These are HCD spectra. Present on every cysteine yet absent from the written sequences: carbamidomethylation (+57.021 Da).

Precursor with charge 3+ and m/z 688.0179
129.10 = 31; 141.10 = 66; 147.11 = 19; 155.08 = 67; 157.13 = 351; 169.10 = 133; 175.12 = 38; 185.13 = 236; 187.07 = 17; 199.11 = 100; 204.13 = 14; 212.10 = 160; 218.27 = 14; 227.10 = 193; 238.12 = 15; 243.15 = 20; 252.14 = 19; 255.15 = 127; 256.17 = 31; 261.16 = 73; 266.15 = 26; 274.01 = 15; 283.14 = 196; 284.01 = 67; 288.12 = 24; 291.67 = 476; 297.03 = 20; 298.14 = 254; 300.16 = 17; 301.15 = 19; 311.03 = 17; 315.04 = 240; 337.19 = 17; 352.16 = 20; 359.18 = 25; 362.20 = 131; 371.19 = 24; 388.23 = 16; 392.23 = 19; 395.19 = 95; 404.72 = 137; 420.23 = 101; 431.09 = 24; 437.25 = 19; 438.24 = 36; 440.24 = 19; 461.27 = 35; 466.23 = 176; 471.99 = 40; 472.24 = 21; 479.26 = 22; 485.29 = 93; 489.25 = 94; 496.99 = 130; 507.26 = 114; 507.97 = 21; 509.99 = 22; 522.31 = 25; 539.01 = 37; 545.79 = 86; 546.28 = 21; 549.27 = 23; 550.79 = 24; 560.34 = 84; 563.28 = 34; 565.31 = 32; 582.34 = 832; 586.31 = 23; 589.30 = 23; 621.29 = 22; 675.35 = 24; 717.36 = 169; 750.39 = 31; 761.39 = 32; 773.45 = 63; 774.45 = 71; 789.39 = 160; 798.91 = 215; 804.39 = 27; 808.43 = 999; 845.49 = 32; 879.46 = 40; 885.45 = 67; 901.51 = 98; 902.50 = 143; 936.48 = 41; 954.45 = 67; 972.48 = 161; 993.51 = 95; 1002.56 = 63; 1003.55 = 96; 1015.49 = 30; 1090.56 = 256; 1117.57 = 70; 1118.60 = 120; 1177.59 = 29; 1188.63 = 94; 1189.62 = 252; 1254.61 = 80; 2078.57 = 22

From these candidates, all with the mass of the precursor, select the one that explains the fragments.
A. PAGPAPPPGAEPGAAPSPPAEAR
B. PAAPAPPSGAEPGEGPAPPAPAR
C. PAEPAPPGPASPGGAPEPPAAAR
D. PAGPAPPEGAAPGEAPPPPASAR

Option C. b and y ions matched to peaks: 2 for A, 3 for B, 27 for C and 3 for D.

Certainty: 0.99
Peak assignments:
175.12,y1
388.23,y4
485.29,y5
243.15,y5++
582.34,y6
291.67,y6++
808.43,y8
404.72,y8++
879.46,y9
440.24,y9++
936.48,y10
993.51,y11
1090.56,y12
545.79,y12++
1177.59,y13
589.30,y13++
750.39,y17++
798.91,y18++
169.10,b2
298.14,b3
395.19,b4
466.23,b5
563.28,b6
717.36,b8
885.45,b10
972.48,b11
1254.61,b15
565.31,y6-NH3
141.10,a2
438.24,a5
155.08,int. PG
199.11,int. EP-CO
212.10,int. PGG
227.10,int. EP
252.14,int. PPG
283.14,int. PGGA
337.19,int. PPAA
420.23,int. PAPPG
507.26,int. PPGPAS